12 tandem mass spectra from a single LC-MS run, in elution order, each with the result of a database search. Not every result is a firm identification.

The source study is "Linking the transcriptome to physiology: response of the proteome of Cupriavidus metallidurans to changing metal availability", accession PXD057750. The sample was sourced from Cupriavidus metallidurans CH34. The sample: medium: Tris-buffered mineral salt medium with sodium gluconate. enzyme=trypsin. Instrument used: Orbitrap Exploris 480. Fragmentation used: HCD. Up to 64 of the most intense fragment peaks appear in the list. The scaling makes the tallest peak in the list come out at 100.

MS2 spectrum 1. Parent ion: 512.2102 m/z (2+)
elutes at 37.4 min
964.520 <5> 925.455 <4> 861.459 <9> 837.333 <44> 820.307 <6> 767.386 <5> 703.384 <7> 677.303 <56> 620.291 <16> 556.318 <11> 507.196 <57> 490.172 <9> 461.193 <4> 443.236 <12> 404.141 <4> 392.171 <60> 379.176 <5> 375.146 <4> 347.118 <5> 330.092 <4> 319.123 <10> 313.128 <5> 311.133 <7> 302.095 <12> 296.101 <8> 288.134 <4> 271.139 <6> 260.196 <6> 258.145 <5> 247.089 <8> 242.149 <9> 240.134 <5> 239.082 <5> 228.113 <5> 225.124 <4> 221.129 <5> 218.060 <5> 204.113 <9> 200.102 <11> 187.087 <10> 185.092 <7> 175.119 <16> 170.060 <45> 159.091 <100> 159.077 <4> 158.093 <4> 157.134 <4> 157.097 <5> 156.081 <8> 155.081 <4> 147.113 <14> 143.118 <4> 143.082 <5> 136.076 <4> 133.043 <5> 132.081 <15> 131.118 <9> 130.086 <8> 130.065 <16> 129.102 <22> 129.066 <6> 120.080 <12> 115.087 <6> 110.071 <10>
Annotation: 175.119 (y1), 392.171 (y3), 507.196 (y4), 677.303 (y6), 837.333 (y7), 347.118 (b2), 404.141 (b3), 158.093 (y1-NH3), 375.146 (y3-NH3), 490.172 (y4-NH3), 820.307 (y7-NH3), 319.123 (a2), 218.060 (C[+57.0215]G internal), 133.043 (imm(C(cam))), 159.091 (imm(W))
Best hit: WC[+57.0215]GLN[+0.9840]GC[+57.0215]R 0.99
Modifications: carbamidomethylation on C2, deamidation on N5 and carbamidomethylation on C7
Species: Cupriavidus metallidurans

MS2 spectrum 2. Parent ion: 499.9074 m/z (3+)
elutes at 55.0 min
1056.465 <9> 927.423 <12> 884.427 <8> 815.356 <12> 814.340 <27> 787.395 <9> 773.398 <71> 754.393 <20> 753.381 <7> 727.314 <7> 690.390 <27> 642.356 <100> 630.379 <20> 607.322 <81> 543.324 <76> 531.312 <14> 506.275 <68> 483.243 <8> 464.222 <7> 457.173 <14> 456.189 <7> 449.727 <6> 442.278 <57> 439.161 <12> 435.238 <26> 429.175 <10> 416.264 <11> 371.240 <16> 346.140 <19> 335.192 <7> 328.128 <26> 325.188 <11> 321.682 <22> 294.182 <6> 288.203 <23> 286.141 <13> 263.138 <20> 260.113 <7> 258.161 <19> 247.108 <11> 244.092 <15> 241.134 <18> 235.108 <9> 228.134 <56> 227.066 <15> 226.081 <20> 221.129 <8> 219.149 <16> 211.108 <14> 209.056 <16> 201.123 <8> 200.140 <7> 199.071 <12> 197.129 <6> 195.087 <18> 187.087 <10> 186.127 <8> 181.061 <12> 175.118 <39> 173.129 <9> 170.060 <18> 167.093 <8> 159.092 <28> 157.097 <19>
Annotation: 175.118 (y1), 483.243 (y3), 727.314 (y5), 814.340 (y6), 927.423 (y7), 464.222 (y7²⁺), 1056.465 (y8), 258.161 (a2), 159.092 (imm(W))
Best hit: WVGVELSEDNH[+57.0215]R 0.40

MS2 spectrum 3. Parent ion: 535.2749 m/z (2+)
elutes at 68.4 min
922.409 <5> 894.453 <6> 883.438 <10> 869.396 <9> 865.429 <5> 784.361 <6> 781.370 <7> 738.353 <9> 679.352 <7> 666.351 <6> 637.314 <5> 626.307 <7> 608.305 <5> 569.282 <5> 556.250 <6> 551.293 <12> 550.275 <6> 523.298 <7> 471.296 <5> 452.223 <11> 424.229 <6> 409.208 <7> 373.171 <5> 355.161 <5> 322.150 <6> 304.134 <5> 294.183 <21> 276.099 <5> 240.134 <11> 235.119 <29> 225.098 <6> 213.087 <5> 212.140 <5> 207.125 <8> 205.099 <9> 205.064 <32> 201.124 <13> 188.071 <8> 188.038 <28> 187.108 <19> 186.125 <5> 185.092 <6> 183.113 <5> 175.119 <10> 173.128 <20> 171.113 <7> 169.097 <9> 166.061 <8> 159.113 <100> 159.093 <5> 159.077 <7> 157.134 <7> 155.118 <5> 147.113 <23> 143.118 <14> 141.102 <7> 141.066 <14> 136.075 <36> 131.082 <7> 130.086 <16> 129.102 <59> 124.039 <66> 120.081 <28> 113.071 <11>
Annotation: 205.099 (y1), 569.282 (y5), 626.307 (y6), 883.438 (y9), 187.108 (b2), 865.429 (y9-H2O), 169.097 (b2-H2O), 424.229 (b10-H2O²⁺), 159.113 (a2), 159.093 (imm(W))
Best hit: SVGSIGHVGAW 0.70

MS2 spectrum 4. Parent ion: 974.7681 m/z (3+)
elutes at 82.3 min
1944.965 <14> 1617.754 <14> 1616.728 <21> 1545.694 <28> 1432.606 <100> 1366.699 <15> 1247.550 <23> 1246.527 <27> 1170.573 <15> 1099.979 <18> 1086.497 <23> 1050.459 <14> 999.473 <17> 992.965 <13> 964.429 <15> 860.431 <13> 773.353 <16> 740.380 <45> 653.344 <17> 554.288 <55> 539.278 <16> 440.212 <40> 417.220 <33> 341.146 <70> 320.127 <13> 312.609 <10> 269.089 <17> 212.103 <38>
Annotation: 417.220 (y4), 554.288 (y5), 653.344 (y6), 740.380 (y7), 999.473 (y9), 1086.497 (y10), 1246.527 (y11), 1432.606 (y13), 1545.694 (y14), 773.353 (y14²⁺), 1616.728 (y15), 269.089 (b3-NH3), 212.103 (NP internal), 320.127 (N[+0.9840]GF internal), 341.146 (PNE internal), 440.212 (PNEV internal), 539.278 (PNEVV internal)
Best hit: NGNPNEVVN[+0.9840]GFYAIGEC[+57.0215]SC[+57.0215]VSVHGANR 0.55; else N[+0.9840]GNPNEVVNGFYAIGEC[+57.0215]SC[+57.0215]VSVHGANR 0.15; else NGNPN[+0.9840]EVVNGFYAIGEC[+57.0215]SC[+57.0215]VSVHGANR 0.10; else NGN[+0.9840]PNEVVNGFYAIGEC[+57.0215]SC[+57.0215]VSVHGANR 0.05
Species: Cupriavidus metallidurans

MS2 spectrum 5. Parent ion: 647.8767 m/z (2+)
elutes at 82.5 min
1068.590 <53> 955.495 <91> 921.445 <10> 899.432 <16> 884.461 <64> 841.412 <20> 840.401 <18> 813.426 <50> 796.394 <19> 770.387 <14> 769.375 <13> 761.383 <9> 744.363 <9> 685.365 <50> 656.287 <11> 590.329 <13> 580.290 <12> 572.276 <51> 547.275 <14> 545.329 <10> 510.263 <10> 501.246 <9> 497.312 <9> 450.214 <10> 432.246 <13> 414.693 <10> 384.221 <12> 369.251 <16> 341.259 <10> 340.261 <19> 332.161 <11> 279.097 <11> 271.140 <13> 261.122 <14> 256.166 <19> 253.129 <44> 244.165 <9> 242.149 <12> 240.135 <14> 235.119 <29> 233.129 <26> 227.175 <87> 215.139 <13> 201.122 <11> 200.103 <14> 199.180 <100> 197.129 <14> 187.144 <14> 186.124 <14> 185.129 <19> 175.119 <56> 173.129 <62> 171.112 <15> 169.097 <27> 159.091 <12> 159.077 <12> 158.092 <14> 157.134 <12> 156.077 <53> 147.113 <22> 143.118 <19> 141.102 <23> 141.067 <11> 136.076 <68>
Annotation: 175.119 (y1), 501.246 (y5), 572.276 (y6), 685.365 (y7), 813.426 (y8), 884.461 (y9), 955.495 (y10), 1068.590 (y11), 227.175 (b2), 340.261 (b3), 158.092 (y1-NH3), 796.394 (y8-NH3), 199.180 (a2), 141.067 (GT-H2O internal), 157.134 (IA-CO internal), 159.077 (GT internal), 185.129 (IA internal), 200.103 (AQ internal), 242.149 (QL internal), 256.166 (IAA internal), 271.140 (AAQ internal), 369.251 (IIAA internal)
Best hit: LIIAAQLAN[-17.0265]GTAR 0.70

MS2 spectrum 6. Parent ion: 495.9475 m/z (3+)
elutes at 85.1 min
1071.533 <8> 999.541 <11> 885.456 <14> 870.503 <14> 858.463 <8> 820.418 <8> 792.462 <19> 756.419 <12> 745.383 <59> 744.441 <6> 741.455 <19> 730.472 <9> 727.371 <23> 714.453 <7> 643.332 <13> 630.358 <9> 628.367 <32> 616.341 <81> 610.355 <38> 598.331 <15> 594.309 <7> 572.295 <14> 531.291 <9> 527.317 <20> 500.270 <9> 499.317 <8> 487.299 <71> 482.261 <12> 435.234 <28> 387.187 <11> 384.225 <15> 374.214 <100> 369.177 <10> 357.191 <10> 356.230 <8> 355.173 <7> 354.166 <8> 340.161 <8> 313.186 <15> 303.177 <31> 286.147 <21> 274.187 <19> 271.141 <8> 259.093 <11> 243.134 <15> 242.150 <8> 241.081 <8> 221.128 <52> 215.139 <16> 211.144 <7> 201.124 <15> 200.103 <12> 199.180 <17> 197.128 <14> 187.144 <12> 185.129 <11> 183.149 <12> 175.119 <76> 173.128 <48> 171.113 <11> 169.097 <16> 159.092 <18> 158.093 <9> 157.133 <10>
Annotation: 175.119 (y1), 303.177 (y2), 374.214 (y3), 487.299 (y4), 616.341 (y5), 745.383 (y6), 858.463 (y7), 527.317 (b5), 628.367 (b6), 741.455 (b7), 870.503 (b8), 999.541 (b9), 500.270 (b9²⁺), 158.093 (y1-NH3), 286.147 (y2-NH3), 357.191 (y3-NH3), 598.331 (y5-H2O), 727.371 (y6-H2O), 610.355 (b6-H2O), 157.133 (LA-CO internal), 171.113 (GL internal), 185.129 (LA internal), 187.144 (LT-CO internal), 197.128 (LT-H2O internal), 200.103 (AQ internal), 215.139 (LT internal), 241.081 (EE-H2O internal), 243.134 (LE internal), 259.093 (EE internal), 313.186 (LAQ internal), 387.187 (N[+0.9840]GLT internal)
Best hit: KLN[+0.9840]GLTLEELAQR 0.80

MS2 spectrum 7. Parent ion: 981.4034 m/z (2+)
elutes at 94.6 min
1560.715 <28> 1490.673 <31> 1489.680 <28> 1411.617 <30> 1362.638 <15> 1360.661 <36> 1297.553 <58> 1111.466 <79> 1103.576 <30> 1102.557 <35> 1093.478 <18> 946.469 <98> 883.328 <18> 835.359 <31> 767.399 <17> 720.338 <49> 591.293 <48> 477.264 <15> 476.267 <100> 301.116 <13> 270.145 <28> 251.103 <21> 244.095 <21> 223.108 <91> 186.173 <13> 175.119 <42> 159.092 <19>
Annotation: 175.119 (y1), 476.267 (y4), 591.293 (y5), 720.338 (y6), 835.359 (y7), 1111.466 (y9), 1297.553 (y10), 1411.617 (y11), 251.103 (b2), 1093.478 (y9-H2O), 223.108 (a2), 244.095 (NE internal), 301.116 (GNE internal), 159.092 (imm(W))
Best hit: SYGNENWEFDEN[+0.9840]GLMR 0.99
Modifications: deamidation on N12
Species: Cupriavidus metallidurans

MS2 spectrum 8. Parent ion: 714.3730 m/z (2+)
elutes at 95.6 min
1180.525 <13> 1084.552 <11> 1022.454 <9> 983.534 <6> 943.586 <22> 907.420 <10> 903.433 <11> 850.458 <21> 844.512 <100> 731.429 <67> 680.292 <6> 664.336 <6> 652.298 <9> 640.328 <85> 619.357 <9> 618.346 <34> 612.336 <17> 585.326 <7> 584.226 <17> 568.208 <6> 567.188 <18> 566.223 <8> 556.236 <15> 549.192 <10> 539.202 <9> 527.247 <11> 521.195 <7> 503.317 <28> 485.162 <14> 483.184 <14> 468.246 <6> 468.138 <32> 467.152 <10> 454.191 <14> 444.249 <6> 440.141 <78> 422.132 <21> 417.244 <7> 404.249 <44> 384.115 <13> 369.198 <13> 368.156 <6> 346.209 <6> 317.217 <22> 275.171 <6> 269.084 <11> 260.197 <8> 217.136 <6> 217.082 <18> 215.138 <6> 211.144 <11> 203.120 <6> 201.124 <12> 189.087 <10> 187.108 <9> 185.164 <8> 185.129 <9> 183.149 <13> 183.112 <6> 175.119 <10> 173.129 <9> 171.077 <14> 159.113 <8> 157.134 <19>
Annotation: 260.197 (y2), 317.217 (y3), 404.249 (y4), 503.317 (y5), 618.346 (y6), 731.429 (y7), 844.512 (y8), 943.586 (y9), 217.082 (b2), 485.162 (b5), 584.226 (b6), 467.152 (b5-H2O), 468.138 (b5-NH3), 566.223 (b6-H2O), 680.292 (b7-NH3), 907.420 (b9-H2O), 189.087 (a2), 556.236 (a6), 159.113 (VS-CO internal), 187.108 (VS internal), 368.156 (N[-17.0265]GNV internal), 384.115 (DN[-17.0265]GN internal)
Best hit: TDN[-17.0265]GNVILDVSGLK 0.35; else TDNGN[-17.0265]VILDVSGLK 0.35

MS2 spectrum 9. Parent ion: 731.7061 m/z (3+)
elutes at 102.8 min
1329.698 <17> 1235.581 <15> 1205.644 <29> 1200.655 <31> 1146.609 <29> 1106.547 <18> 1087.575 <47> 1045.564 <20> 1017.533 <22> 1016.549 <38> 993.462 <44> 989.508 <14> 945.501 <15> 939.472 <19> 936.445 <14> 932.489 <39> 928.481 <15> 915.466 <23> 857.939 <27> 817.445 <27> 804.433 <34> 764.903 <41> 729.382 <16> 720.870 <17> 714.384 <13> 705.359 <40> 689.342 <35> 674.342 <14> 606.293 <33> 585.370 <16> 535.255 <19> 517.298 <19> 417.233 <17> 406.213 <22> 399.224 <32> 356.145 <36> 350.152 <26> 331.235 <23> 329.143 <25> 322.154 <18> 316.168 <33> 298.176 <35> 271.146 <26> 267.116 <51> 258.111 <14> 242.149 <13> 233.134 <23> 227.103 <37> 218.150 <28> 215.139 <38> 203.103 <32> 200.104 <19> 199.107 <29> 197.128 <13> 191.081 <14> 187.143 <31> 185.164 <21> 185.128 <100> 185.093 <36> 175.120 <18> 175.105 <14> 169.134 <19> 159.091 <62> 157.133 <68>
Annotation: 218.150 (y2), 331.235 (y3), 517.298 (y5), 689.342 (y7), 817.445 (y8), 945.501 (y9), 1016.549 (y10), 1087.575 (y11), 1200.655 (y12), 1329.698 (y13), 729.382 (y14²⁺), 764.903 (y15²⁺), 857.939 (y16²⁺), 939.472 (y17²⁺), 185.128 (b2), 316.168 (b3), 993.462 (b8), 1106.547 (b9), 928.481 (y9-NH3), 720.870 (y14-NH3²⁺), 157.133 (a2), 200.104 (AQ internal), 322.154 (YW-CO internal), 329.143 (AQE internal), 350.152 (YW internal), 159.091 (imm(W))
Best hit: LAMYWAQELAAQKGDADLAK 0.99
Modifications: none
Species: Cupriavidus metallidurans

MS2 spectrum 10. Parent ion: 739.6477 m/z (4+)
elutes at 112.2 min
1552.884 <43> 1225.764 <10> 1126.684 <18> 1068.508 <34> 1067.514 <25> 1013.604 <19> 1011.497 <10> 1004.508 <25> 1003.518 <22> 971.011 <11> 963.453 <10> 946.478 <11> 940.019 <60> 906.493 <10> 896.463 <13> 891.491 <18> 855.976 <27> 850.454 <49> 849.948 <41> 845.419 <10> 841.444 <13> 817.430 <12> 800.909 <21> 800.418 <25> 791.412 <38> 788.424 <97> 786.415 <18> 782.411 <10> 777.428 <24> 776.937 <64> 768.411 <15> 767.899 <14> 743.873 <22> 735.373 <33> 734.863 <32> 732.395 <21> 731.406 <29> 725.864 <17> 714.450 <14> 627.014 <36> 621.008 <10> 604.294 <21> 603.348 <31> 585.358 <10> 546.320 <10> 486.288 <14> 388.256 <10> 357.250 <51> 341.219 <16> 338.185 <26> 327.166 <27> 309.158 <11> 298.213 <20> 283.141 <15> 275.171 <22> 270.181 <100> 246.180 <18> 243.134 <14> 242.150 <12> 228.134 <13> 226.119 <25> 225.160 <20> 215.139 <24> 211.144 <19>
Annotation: 275.171 (y3), 388.256 (y4), 546.320 (y6), 603.348 (y7), 731.406 (y9), 788.424 (y10), 243.134 (b2), 743.873 (b13²⁺), 800.418 (b14²⁺), 849.948 (b15²⁺), 906.493 (b16²⁺), 971.011 (b17²⁺), 1552.884 (y17-H2O), 776.937 (y17-H2O²⁺), 777.428 (y17-NH3²⁺), 855.976 (y19-H2O²⁺), 734.863 (b13-H2O²⁺), 791.412 (b14-H2O²⁺), 841.444 (b15-NH3²⁺), 215.139 (a2), 228.134 (LGG internal), 242.150 (IGA internal), 850.454 (b15²⁺+i)
Best hit: ELTMVMSK[+57.0215]HLGTTIVIENLGGAGGTIGAK 0.25; else ELTMVMSKH[+57.0215]LGTTIVIENLGGAGGTIGAK 0.05; else ELTMVM[+57.0215]SKHLGTTIVIENLGGAGGTIGAK 0.05

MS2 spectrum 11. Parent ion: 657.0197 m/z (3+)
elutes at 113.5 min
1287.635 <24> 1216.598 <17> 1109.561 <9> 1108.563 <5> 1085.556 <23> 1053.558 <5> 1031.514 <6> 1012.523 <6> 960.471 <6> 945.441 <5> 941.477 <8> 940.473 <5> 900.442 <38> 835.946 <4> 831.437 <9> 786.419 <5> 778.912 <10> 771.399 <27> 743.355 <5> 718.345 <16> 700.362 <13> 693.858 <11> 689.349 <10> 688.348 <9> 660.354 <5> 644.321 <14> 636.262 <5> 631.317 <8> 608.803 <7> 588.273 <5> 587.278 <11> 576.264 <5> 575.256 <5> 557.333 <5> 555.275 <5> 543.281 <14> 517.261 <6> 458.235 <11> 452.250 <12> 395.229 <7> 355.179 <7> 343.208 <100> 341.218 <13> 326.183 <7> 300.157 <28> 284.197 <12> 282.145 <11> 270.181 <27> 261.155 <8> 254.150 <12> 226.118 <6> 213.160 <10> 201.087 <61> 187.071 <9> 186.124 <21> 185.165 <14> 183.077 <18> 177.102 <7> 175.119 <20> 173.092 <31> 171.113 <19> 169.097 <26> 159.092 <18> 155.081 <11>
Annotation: 175.119 (y1), 343.208 (y3), 458.235 (y4), 587.278 (y5), 700.362 (y6), 771.399 (y7), 900.442 (y8), 1085.556 (y9), 543.281 (y9²⁺), 1216.598 (y10), 608.803 (y10²⁺), 1287.635 (y11), 644.321 (y11²⁺), 693.858 (y12²⁺), 778.912 (y14²⁺), 201.087 (b2), 300.157 (b3), 326.183 (y3-NH3), 183.077 (b2-H2O), 282.145 (b3-H2O), 395.229 (b4-H2O), 452.250 (b5-H2O), 173.092 (a2), 169.097 (PA internal), 171.113 (AV internal), 185.165 (VL-CO internal), 213.160 (VL internal), 270.181 (VLG internal), 284.197 (AVL internal), 341.218 (AVLG internal)
Best hit: EAVLGLVAMK[+57.0215]EALEDPAR 0.90
Modifications: carbamidomethylation on K10
Species: Cupriavidus metallidurans

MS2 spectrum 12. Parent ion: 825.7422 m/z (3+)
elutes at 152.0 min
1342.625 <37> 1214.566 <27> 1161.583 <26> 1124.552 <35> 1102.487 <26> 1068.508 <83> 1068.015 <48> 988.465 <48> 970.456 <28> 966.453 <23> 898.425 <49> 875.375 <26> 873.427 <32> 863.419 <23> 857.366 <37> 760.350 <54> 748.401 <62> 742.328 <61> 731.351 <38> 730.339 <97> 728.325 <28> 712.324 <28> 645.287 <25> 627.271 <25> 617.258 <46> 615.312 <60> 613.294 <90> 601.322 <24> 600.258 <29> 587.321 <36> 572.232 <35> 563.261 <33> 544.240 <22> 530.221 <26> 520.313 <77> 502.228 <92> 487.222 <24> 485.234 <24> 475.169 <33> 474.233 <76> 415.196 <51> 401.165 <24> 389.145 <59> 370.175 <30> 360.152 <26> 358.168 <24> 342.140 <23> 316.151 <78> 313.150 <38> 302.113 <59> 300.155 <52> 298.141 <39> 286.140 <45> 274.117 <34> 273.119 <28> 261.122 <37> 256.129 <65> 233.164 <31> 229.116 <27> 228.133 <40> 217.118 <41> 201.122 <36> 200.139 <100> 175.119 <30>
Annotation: 175.119 (y1), 601.322 (y5), 748.401 (y6), 863.419 (y7), 1161.583 (y10), 1068.015 (y19²⁺), 1124.552 (y20²⁺), 228.133 (b2), 1102.487 (b10), 200.139 (a2), 1068.508 (y19²⁺+i)
Best hit: NLLGFYEAGDLVGIQDFPEVTR with a sodium ion in place of a proton (+21.982 Da) (unlocalised) 0.40